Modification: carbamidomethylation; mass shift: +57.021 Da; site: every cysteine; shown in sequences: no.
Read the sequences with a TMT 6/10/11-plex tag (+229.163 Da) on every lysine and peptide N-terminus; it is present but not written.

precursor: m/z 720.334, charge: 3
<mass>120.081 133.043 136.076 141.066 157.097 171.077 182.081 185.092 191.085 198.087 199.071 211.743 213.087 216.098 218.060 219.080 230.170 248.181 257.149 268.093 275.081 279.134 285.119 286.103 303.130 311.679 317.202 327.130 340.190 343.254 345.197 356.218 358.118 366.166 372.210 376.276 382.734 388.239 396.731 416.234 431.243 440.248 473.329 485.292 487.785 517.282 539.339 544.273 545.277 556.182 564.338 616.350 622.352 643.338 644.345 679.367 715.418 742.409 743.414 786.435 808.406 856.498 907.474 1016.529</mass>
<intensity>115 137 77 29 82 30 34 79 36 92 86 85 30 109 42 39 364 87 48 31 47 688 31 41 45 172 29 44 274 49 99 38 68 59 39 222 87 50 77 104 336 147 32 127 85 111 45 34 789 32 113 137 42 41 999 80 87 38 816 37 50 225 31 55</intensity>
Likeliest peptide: DAEVVLCGGTESMSQSPY (prob. 0.99)
Modified residues: only the fixed ones; Chemical formula: C87[13C]4H144N21[15N]O34S2; Theoretical neutral mass: 2157.9761 Da; Share of listed intensity explained: 65%; Backbone bonds with an ion: 10 of 17; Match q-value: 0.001; Organism: Mus musculus; Observed mass: 2157.980 Da; Cleavage: one end was not made by the enzyme; Residues whose order the peaks leave open: G8-Q15
Peak assignments: {"y(1)+": 182.081, "y(2)+": 279.134, "y(3)+": 366.166, "b(1)+": 345.197, "b(2)+": 416.234, "b(3)+": 545.277, "b(4)+": 644.345, "b(5)+": 743.414, "b(6)+": 856.498, "b(7)+": 1016.529, "a(1)+": 317.202, "a(2)+": 388.239, "a(3)+": 517.282, "a(4)+": 616.350, "a(5)+": 715.418, "int(SP-CO)": 157.097, "int(SP)": 185.092, "int(SM-CO)": 191.085, "int(SQ-H2O)": 198.087, "int(SQ)": 216.098, "int(CG)": 218.060, "int(SM)": 219.080, "int(CGG)": 275.081, "int(SQS-H2O)": 285.119, "int(SQS)": 303.130, "immonium C(cam)": 133.043, "immonium Y": 136.076, "tag ion": 230.170}

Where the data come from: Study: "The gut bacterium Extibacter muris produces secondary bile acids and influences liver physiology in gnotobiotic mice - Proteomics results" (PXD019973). The sample was obtained from Mus musculus. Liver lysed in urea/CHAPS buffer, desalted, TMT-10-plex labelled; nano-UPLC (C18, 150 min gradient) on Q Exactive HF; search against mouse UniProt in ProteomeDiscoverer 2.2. The proteins underwent trypsin digestion. What were the spectra measured on? Q Exactive HF.